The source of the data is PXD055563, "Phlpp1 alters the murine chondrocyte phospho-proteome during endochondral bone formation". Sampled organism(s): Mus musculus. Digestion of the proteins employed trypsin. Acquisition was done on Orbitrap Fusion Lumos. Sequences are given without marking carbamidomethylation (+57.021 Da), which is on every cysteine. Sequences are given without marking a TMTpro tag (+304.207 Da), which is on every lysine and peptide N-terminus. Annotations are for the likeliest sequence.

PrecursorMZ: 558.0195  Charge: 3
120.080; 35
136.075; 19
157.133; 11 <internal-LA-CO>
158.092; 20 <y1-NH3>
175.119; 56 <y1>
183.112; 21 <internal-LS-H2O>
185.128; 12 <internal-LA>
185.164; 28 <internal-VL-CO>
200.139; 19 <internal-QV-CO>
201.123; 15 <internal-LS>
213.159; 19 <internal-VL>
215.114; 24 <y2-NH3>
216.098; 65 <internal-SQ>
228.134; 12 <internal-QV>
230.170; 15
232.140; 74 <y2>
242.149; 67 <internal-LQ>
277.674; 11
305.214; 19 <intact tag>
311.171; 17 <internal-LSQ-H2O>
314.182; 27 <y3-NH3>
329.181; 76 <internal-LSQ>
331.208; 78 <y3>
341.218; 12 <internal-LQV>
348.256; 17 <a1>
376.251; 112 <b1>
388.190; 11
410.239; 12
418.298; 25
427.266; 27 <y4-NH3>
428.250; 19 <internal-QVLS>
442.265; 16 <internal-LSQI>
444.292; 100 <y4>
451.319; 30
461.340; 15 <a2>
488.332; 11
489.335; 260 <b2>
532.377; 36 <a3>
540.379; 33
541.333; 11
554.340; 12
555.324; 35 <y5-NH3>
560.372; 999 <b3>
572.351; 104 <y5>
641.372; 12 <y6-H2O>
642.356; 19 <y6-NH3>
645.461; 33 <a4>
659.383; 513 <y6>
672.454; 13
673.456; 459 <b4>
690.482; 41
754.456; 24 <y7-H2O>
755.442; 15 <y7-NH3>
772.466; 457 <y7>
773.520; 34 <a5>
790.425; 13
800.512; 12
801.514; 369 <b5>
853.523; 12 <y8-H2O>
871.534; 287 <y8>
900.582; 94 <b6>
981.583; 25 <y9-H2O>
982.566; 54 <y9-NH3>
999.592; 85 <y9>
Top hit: ALALQVLSQIVGR
Match probability: 99%
Theoretical neutral mass: 1671.0368 Da
Error: -0.1 ppm
Matched intensity: 94%
Backbone bonds with an ion: 12 of 12
Species: Mus musculus
Neutral mass: 1671.037 Da